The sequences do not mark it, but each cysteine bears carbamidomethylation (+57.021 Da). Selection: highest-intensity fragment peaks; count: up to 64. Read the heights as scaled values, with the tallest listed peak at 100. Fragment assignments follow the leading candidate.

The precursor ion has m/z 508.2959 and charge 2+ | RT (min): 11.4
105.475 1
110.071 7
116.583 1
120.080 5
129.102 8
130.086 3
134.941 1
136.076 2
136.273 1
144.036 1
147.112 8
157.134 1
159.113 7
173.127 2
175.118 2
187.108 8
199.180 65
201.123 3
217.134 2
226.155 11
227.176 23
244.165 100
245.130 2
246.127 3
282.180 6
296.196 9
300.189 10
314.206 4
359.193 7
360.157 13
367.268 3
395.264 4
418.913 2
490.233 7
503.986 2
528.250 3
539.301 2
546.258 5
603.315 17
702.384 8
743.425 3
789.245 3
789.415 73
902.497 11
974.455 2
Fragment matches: 147.112 y1, 244.165 y2, 359.193 y3, 490.233 y4, 603.315 y5, 702.384 y6, 789.415 y7, 902.497 y8, 227.176 b2, 314.206 b3, 129.102 y1-H2O, 130.086 y1-NH3, 226.155 y2-H2O, 296.196 b3-H2O, 395.264 b4-H2O, 199.180 a2, 159.113 internal SV-CO, 173.127 internal LS-CO, 187.108 internal SV, 201.123 internal LS, 217.134 internal LM-CO, 245.130 internal LM, 282.180 internal LSV-H2O, 300.189 internal LSV, 360.157 internal LMD
Putative peptide: LLSVLMDPK
ID confidence: 99%
Calculated monoisotopic mass: 1014.5784 Da; Mass error: -1.1 ppm; Intensity explained: 89%; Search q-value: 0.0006; Precursor neutral mass: 1014.577 Da; Order not fixed by the main ion series: none

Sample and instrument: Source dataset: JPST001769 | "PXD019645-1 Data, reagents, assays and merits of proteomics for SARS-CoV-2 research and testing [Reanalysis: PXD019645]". The digest was prepared with trypsin. Acquisition was done on Orbitrap Fusion Lumos.